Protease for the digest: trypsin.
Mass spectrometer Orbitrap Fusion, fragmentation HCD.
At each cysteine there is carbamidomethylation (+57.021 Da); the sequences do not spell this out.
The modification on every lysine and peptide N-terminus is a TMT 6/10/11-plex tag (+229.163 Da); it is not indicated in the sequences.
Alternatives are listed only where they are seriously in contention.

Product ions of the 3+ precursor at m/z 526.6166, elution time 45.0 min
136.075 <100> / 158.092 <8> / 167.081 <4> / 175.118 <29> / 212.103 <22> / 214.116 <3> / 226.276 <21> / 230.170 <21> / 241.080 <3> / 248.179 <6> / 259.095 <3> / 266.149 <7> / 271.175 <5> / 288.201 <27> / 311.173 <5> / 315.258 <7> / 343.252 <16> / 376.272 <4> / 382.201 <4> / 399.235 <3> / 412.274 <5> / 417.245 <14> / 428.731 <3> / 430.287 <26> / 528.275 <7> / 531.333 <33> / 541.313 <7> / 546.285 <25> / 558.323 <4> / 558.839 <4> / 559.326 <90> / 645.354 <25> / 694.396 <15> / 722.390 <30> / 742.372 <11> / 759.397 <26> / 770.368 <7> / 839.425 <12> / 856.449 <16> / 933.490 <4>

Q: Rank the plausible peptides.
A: LSEYPNVEELR (prob. 99%)

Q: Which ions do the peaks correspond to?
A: Imm-Y (136.075) | y1-NH3 (158.092) | y1 (175.118) | internal PN (212.103) | internal NV (214.116) | tag ion (230.170) | y2-NH3 (271.175) | y2 (288.201) | a1 (315.258) | b1 (343.252) | y3-H2O (399.235) | b2-H2O (412.274) | y3 (417.245) | y7^2 (428.731) | b2 (430.287) | y4-H2O (528.275) | a3 (531.333) | b3-H2O (541.313) | y4 (546.285) | b3 (559.326) | y5 (645.354) | a4 (694.396) | b4 (722.390) | y6-NH3 (742.372) | y6 (759.397) | y7-NH3 (839.425) | y7 (856.449) | b6 (933.490)

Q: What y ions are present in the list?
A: y1, y2, y3, y4, y5, y6 and y7.

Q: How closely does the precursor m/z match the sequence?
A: The m/z calculates to 526.6173, so the error is -1.3 ppm.